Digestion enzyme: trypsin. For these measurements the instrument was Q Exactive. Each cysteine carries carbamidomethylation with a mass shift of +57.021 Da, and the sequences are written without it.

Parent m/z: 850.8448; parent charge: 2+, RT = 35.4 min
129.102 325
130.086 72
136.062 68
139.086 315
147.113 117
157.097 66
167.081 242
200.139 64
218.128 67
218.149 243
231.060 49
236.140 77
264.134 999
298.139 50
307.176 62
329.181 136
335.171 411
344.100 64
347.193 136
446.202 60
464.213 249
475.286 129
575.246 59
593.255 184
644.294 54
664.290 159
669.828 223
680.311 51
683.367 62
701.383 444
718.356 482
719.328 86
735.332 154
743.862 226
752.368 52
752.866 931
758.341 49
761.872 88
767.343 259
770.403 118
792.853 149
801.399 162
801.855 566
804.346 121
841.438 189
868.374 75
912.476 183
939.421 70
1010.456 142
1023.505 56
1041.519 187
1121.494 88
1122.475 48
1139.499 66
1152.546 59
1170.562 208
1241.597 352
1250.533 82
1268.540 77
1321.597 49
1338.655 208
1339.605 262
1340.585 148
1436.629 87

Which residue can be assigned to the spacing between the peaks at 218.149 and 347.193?
The spacing comes out at 129.044. That corresponds to glutamate (E), residue mass 129.043.

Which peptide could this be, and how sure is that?
S[Phospho]PPAEEAAS[Phospho]PEKEAK (near certain)

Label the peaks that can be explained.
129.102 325 y1-H2O
130.086 72 y1-NH3
136.062 68 ?
139.086 315 ?
147.113 117 y1
157.097 66 ?
167.081 242 b2-H3PO4
200.139 64 y2-H2O
218.128 67 ?
218.149 243 y2
231.060 49 ?
236.140 77 ?
264.134 999 b3-H3PO4
298.139 50 PAE internal
307.176 62 ?
329.181 136 y3-H2O
335.171 411 b4-H3PO4
344.100 64 b3-H2O
347.193 136 y3
446.202 60 ?
464.213 249 b5-H3PO4
475.286 129 y4
575.246 59 ?
593.255 184 b6-H3PO4
644.294 54 ?
664.290 159 b7-H3PO4
669.828 223 y13-H3PO4^2
680.311 51 ?
683.367 62 y6-H2O
701.383 444 y6
718.356 482 y14-H3PO4^2
719.328 86 ?
735.332 154 b8-H3PO4
743.862 226 ?
752.368 52 ?
752.866 931 ?
758.341 49 y14-H2O^2
761.872 88 ?
767.343 259 y14^2
770.403 118 y7-H3PO4
792.853 149 ?
801.399 162 ?
801.855 566 parent-H3PO4^2
804.346 121 ?
841.438 189 y8-H3PO4
868.374 75 y7
912.476 183 y9-H3PO4
939.421 70 y8
1010.456 142 y9
1023.505 56 ?
1041.519 187 y10-H3PO4
1121.494 88 y10-H2O
1122.475 48 y10-NH3
1139.499 66 y10
1152.546 59 ?
1170.562 208 y11-H3PO4
1241.597 352 y12-H3PO4
1250.533 82 y11-H2O
1268.540 77 y11
1321.597 49 ?
1338.655 208 y13-H3PO4
1339.605 262 ?
1340.585 148 ?
1436.629 87 y13

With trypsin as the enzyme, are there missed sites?
1 left uncut: after K12.

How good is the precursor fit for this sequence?
Error in ppm: +0.4 (calculated m/z 850.8444).

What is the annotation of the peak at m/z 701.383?
You are looking at y6 at m/z 701.383, which corresponds to the last 6 residues (PEKEAK), charge 1+.

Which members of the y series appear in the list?
y1, y2, y3, y4, y6, y7, y8, y9, y10, y11, y13 and y14.